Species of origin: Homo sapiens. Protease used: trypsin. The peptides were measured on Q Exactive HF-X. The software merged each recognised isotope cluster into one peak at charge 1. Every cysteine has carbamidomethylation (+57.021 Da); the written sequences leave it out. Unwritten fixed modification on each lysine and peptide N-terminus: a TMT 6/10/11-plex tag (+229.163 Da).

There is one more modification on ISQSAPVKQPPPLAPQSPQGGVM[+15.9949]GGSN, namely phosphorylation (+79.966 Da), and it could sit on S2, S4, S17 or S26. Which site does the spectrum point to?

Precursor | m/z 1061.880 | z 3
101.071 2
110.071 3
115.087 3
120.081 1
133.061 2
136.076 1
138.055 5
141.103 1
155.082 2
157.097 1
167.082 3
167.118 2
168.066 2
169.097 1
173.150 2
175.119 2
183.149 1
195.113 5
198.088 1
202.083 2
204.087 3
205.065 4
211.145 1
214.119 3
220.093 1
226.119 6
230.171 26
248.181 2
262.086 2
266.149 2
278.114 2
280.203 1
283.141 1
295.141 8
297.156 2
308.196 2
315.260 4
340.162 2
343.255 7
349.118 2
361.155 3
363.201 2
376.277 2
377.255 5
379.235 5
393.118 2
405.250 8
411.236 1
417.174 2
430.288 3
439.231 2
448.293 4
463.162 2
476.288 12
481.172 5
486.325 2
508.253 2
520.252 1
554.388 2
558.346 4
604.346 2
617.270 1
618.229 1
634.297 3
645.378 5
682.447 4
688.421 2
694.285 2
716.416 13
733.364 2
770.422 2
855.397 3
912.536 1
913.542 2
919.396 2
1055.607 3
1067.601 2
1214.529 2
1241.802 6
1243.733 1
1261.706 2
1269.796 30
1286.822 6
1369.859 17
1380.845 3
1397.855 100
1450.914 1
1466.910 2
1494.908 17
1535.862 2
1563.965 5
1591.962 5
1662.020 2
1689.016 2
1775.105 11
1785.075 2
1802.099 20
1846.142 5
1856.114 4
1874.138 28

Modification at S17 explains y5+ at 481.172, y8+ at 694.285 and y10+ at 919.396; modification at S26 does not. Agreement with b8+ at 1269.796, b9+ at 1397.855 and b13+ at 1802.099 is found for S17 but not for S4. b8+ at 1269.796, b9+ at 1397.855 and b13+ at 1802.099: consistent with S17, not with S2. S17 carries the modification: ISQSAPVKQPPPLAPQS[+79.9663]PQGGVM[+15.9949]GGSN.

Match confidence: firm, 99%
Explained peaks: 133.061 = y1+ +N, 220.093 = y2+ +S, 481.172 = y5+ +M[+15.9949]GG, 694.285 = y8+ +GGV, 919.396 = y10+ +PQ, 343.255 = b1+ +I, 430.288 = b2+ +S, 558.346 = b3+ +Q, 645.378 = b4+ +S, 716.416 = b5+ +A, 912.536 = b7+ +PV, 1269.796 = b8+ +K, 1397.855 = b9+ +Q, 1494.908 = b10+ +P, 1591.962 = b11+ +P, 1689.016 = b12+ +P, 1802.099 = b13+ +L, 202.083 = y2-H2O+, 417.174 = y5-CH4SO+, 463.162 = y5-H2O+, 855.397 = y10-CH4SO+, 1785.075 = b13-NH3+, 1856.114 = b14-NH3+, 315.260 = a1+, 688.421 = a5+, 1241.802 = a8+, 1369.859 = a9+, 1466.910 = a10+, 1563.965 = a11+, 141.103 = AP-CO internal, 157.097 = GV internal, 167.118 = PP-CO internal, 169.097 = AP internal, 183.149 = PL-CO internal, 195.113 = PP internal, 205.065 = M[+15.9949]G internal, 211.145 = PL internal, 214.119 = GGV internal, 226.119 = QP internal, 262.086 = M[+15.9949]GG internal, 283.141 = PQG internal, 297.156 = APQ internal, 308.196 = PPL internal, 340.162 = PQGG internal, 349.118 = M[+15.9949]GGS internal, 361.155 = GGVM[+15.9949] internal, 379.235 = PPLA internal, 393.118 = PQS[+79.9663] internal, 405.250 = PPPL internal, 439.231 = PQGGV internal, 476.288 = PPPLA internal, 486.325 = KQ internal, 554.388 = PVK internal, 604.346 = PPLAPQ internal, 618.229 = PQS[+79.9663]PQ internal, 682.447 = PVKQ internal, 101.071 = imm Q, 230.171 = whole tag